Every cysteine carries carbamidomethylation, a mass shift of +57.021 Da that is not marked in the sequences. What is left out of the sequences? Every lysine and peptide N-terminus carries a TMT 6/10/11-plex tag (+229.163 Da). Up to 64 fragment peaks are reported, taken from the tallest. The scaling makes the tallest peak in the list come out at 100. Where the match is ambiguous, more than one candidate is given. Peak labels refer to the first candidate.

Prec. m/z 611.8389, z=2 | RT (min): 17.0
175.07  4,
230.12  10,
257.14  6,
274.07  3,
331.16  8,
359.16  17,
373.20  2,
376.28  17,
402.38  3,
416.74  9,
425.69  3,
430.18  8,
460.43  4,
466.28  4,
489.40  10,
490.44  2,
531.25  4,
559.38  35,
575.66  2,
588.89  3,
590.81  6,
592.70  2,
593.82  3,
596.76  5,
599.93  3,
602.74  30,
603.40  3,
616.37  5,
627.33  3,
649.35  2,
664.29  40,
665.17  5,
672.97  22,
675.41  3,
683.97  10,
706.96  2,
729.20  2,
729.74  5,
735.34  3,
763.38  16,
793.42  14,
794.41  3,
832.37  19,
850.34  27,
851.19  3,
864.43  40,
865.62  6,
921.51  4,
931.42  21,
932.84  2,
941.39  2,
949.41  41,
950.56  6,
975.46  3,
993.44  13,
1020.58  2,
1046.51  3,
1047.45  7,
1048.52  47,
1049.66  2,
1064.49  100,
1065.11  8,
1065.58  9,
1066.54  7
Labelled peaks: y1 +R (175.07), y2 +V (274.07), y3 +V (373.20), y6 +GFS (664.29), y7 +E (793.42), y8 +A (864.43), b1 +E (359.16), b2 +A (430.18), b3 +E (559.38), b4 +G (616.37), b5 +F (763.38), b6 +S (850.34), b7 +V (949.41), b8 +V (1048.52), y2-NH3 (257.14), b6-H2O (832.37), b7-H2O (931.42), a1 (331.16), a3 (531.25), a5 (735.34), prec-H2O++ (602.74), y6 isotope (665.17), y7 isotope (794.41), b6 isotope (851.19), y8 isotope (865.62), b7 isotope (950.56), b8 isotope (1049.66)
Top candidate: EAEGFSVVR
How sure: 0.99
Formula: C51[13C]4H88N13[15N]O17; Monoisotopic mass: 1221.6556 Da; Source protein: Methionine aminopeptidase (map, P0AE20); Protein positions: 158-166; Measured neutral mass: 1221.663 Da; Peptide ends: one end was not made by the enzyme; Order taken from the database: none

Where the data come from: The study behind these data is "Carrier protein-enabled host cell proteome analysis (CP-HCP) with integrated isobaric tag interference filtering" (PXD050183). Biological source: Escherichia coli. Sample conditions: strain: DH5-alpha; material: cell lysate digest; medium: LB broth. Protease used: trypsin. Spectra were acquired by CID fragmentation; the instrument was Orbitrap Fusion. The fragment scans are low resolution (about ±0.5 m/z).